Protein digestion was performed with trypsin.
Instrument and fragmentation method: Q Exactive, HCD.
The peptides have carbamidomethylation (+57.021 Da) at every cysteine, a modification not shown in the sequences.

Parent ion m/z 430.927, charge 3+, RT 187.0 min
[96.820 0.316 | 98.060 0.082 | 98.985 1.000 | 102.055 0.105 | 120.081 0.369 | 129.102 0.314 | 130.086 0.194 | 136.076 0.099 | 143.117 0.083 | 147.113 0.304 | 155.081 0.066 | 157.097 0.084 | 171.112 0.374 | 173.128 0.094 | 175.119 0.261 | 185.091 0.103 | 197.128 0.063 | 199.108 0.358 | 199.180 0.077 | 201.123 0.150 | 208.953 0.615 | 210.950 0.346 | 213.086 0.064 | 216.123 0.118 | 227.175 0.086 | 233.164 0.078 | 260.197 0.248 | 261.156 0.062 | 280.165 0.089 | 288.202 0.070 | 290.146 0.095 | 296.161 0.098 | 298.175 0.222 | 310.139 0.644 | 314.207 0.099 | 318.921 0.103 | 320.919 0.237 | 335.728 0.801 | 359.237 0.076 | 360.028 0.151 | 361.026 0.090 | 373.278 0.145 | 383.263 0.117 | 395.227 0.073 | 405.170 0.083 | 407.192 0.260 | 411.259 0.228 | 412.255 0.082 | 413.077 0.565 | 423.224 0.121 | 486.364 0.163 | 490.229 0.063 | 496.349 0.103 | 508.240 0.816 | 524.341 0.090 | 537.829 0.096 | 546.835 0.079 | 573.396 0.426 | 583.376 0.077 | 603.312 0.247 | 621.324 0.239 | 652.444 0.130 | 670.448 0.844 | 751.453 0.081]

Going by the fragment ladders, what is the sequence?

The precursor ion (m/z 430.927, charge 3+) has a neutral mass of 1289.759 Da.

y series from the C-terminal end, starting value H2O + H+ (19.018):
y1 147.113: +128.095 = K
y2 260.197: +113.084 = L/I
y3 373.278: +113.081 = L/I
y4 486.364: +113.086 = L/I
y5 573.396: +87.032 = S
y6 670.448: +97.052 = P
The last y ion falls 620.32 short of MH+, which corresponds to a gap that this step does not resolve

The b-ion series, read from the N-terminus, with a start of 1.007 (one proton):
b2 199.108: +198.101 = possibly P + T
b3 296.161: +97.053 = P
b5 508.240: +212.079 = possibly D + P
b6 621.324: +113.084 = L/I

Reading, N- to C-terminus: <gap 198.101>P<gap 212.079>LPSLLLK (unresolved stretches are given as masses). L stands for leucine or isoleucine, which have the same mass.

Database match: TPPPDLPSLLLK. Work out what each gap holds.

Gap 198.101 -> TP (198.100)
Gap 212.079 -> PD (212.080)
The whole peptide comes to 1289.759 Da, against 1289.759 measured.

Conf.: 99%
Peak assignments: 147.113 = y1 +K | 260.197 = y2 +L | 373.278 = y3 +L | 486.364 = y4 +L | 573.396 = y5 +S | 670.448 = y6 +P | 335.728 = y6(2+) | 546.835 = y10(2+) | 199.108 = b2 +TP | 296.161 = b3 +P | 508.240 = b5 +PD | 621.324 = b6 +L | 129.102 = y1-H2O | 130.086 = y1-NH3 | 652.444 = y6-H2O | 383.263 = y7-H2O(2+) | 537.829 = y10-H2O(2+) | 490.229 = b5-H2O | 603.312 = b6-H2O | 171.112 = a2 | 157.097 = internal PS-CO | 173.128 = internal SL-CO | 185.091 = internal PS | 199.180 = internal LL-CO | 201.123 = internal SL | 213.086 = internal PD | 227.175 = internal LL | 280.165 = internal LPS-H2O | 298.175 = internal LPS | 310.139 = internal PPD | 314.207 = internal SLL | 407.192 = internal PPPD | 411.259 = internal LPSL | 423.224 = internal PPDL | 524.341 = internal PSLLL